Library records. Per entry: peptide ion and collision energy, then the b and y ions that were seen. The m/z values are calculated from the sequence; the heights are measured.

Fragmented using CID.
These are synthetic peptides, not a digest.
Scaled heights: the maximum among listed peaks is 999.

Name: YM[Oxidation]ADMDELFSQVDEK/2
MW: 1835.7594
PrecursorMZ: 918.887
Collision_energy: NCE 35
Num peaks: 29
276.1554 60 y2
311.1060 130 b2
382.1431 50 b3
391.1823 210 y3
490.2508 180 y4
497.1701 130 b4
618.3093 180 y5
628.2106 100 b5
670.8055 20 y11^2
705.3414 999 y6
743.2375 200 b6
763.8376 30 y13^2
837.3553 80 y14^2
852.4098 849 y7
872.2801 160 b7
965.4938 410 y8
985.3641 260 b8
1094.5364 340 y9
1132.4326 360 b9
1209.5634 470 y10
1219.4646 70 b10
1340.6039 270 y11
1347.5232 110 b11
1446.5916 200 b12
1455.6309 250 y12
1526.6680 689 y13
1561.6185 150 b13
1673.7034 20 y14
1690.6611 70 b14

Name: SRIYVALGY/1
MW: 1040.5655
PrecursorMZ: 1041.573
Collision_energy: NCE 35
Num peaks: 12
352.1867 31 y3
357.2245 31 b3
423.2238 31 y4
520.2878 109 b4
522.2922 16 y5
619.3562 140 b5
685.3555 47 y6
690.3933 281 b6
798.4396 47 y7
803.4774 265 b7
860.4988 999 b8
954.5407 47 y8

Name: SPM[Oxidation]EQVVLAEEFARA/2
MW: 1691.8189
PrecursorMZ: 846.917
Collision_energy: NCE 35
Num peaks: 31
246.1561 10 y2
317.1932 40 y3
397.1956 20 y7^2
453.7376 20 y8^2
461.1701 40 b4
464.2616 90 y4
503.2718 30 y9^2
552.8060 60 y10^2
589.2286 80 b5
593.3042 150 y5
616.8353 50 y11^2
681.3566 10 y12^2
688.2971 210 b6
722.3468 240 y6
754.8743 150 y13^2
787.3655 220 b7
793.3839 659 y7
802.3929 999 b14^2
803.4007 500 y14^2
900.4495 170 b8
906.4680 330 y8
971.4866 140 b9
1005.5364 360 y9
1100.5293 90 b10
1104.6047 160 y10
1229.5718 40 b11
1232.6633 80 y11
1361.7059 40 y12
1376.6403 30 b12
1447.6774 30 b13
1508.7413 20 y13

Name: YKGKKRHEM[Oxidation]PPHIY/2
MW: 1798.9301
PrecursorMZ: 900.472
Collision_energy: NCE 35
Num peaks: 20
292.1656 21 b2
432.2242 53 y3
529.2769 74 y4
605.3770 32 b5
626.3297 641 y5
636.3375 11 b10^2
684.8639 11 b11^2
726.3824 21 y11^2
753.3934 273 b12^2
754.8932 168 y12^2
761.4781 95 b6
773.3651 137 y6
809.9354 999 b13^2
818.9407 126 y13^2
1027.5796 263 b8
1039.4666 53 y8
1174.6150 305 b9
1195.5677 63 y9
1271.6677 11 b10
1323.6626 53 y10

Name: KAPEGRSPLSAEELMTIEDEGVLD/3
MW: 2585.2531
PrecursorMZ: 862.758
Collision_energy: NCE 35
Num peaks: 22
247.1288 10 y2
512.2827 10 b10^2
547.8013 20 b11^2
612.3226 20 b12^2
647.2883 10 y6
676.8439 40 b13^2
726.3893 10 b7
733.3859 100 b14^2
776.3309 70 y7
798.9061 190 b15^2
823.4421 10 b8
849.4300 50 b16^2
889.4149 20 y8
905.9720 170 b17^2
970.4933 80 b18^2
990.4626 40 y9
1028.0068 60 b19^2
1092.5281 80 b20^2
1121.5031 240 y10
1170.5730 999 b22^2
1194.0677 30 y22^2
1227.1151 10 b23^2

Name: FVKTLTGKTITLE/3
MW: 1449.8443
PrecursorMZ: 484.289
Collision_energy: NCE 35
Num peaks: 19
148.0604 120 y1
247.1441 30 b2
261.1445 80 y2
345.7129 50 b6^2
362.1922 40 y3
375.2391 10 b3
381.2238 10 y7^2
431.7477 30 y8^2
438.2711 20 b8^2
475.2762 40 y4
476.2867 10 b4
545.3370 180 b10^2
589.3708 50 b5
595.8608 250 b11^2
602.8610 70 y11^2
652.3952 999 y12^2
690.4185 60 b6
747.4399 10 b7
761.4404 30 y7

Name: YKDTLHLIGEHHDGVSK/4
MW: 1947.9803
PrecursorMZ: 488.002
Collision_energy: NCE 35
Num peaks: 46
147.1128 20 y1
214.7784 20 y6^3
234.1448 40 y2
253.1345 10 y5^2
292.1656 80 b2
303.4789 20 y8^3
321.6639 330 y6^2
322.4860 10 y9^3
333.2133 20 y3
360.1807 20 y10^3
379.6952 220 b6^2
390.2347 470 y4
390.8766 60 b10^3
397.8754 40 y11^3
407.1925 70 b3
436.2372 240 b7^2
443.5617 280 y12^3
454.7147 40 y8^2
481.2564 210 y13^3
482.2492 90 b12^3
483.2254 20 y9^2
492.7793 20 b8^2
505.2617 150 y5
508.2402 20 b4
514.9390 230 y14^3
521.2900 160 b9^2
539.7675 509 y10^2
553.2812 999 y15^3
572.6215 90 b15^3
585.8113 220 b10^2
596.3094 889 y11^2
601.6322 200 b16^3
621.3243 70 b5
642.3206 110 y6
654.3408 340 b11^2
664.8389 130 y12^2
721.3810 20 y13^2
722.8702 20 b12^2
758.3832 70 b6
771.9048 20 y14^2
779.3795 20 y7
780.3837 10 b13^2
808.8944 20 b14^2
829.4183 30 y15^2
858.4286 20 b15^2
871.4672 10 b7

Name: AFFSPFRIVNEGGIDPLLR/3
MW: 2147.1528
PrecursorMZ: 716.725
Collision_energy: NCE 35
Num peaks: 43
219.1128 60 b2
249.6736 20 y4^2
288.2030 20 y2
363.7291 20 y6^2
366.1812 70 b3
392.2398 20 y7^2
401.2871 30 y3
420.7505 20 y8^2
427.2214 20 b7^2
453.2133 140 b4
483.7634 60 b8^2
485.2718 30 y9^2
498.3398 500 y4
533.2977 170 b9^2
542.2933 190 y10^2
550.2660 30 b5
590.3191 90 b10^2
591.8275 60 y11^2
613.3668 779 y5
648.3695 30 y12^2
654.8404 390 b11^2
683.3511 300 b12^2
697.3344 70 b6
726.4509 160 y6
768.4039 380 b14^2
783.4723 360 y7
799.9543 50 y14^2
825.9174 240 b15^2
840.4938 599 y8
848.4807 999 y15^2
853.4355 40 b7
874.4437 20 b16^2
891.9967 699 y16^2
930.9858 30 b17^2
965.5309 789 y17^2
966.5196 460 b8
969.5364 100 y9
987.5278 40 b18^2
1065.5880 230 b9
1083.5793 200 y10
1179.6310 40 b10
1308.6736 20 b11
1422.7164 30 b13

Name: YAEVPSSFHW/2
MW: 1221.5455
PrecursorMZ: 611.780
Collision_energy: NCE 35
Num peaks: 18
205.0972 30 y1
235.1077 120 b2
342.1561 10 y2
364.1503 210 b3
380.6743 40 y6^2
463.2187 440 b4
489.2245 30 y3
494.7298 20 y8^2
509.7351 110 b9^2
530.2484 10 y9^2
560.2715 20 b5
576.2565 40 y4
663.2885 20 y5
760.3413 999 y6
859.4097 110 y7
988.4523 110 y8
1018.4629 40 b9
1059.4894 20 y9

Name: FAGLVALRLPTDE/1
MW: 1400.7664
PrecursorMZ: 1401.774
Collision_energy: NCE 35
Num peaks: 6
828.5090 70 b8
914.4942 10 y8
941.5931 40 b9
1139.6935 20 b11
1183.6681 30 y11
1254.7052 999 y12

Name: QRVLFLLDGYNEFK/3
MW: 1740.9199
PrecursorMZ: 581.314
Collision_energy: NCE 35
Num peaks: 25
285.1670 20 b2
294.1812 90 y2
322.6976 20 b5^2
379.2396 390 b6^2
384.2354 10 b3
423.2238 70 y3
435.7816 979 b7^2
436.6929 250 y7^2
493.2951 759 b8^2
497.3195 60 b4
521.8058 280 b9^2
537.2667 130 y4
549.7769 80 y9^2
603.3375 90 b10^2
623.3112 30 y10^2
644.3879 160 b5
660.3589 70 b11^2
700.3301 160 y5
724.8802 220 b12^2
757.3515 999 y6
798.4145 270 b13^2
870.5560 100 b7
872.3785 879 y7
985.5829 150 b8
1098.5466 20 y9

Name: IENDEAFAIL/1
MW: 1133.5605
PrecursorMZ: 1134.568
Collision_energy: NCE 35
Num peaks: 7
472.2038 20 b4
601.2464 20 b5
672.2835 40 b6
819.3519 80 b7
890.3890 440 b8
1003.4731 999 b9
1021.4836 110 y9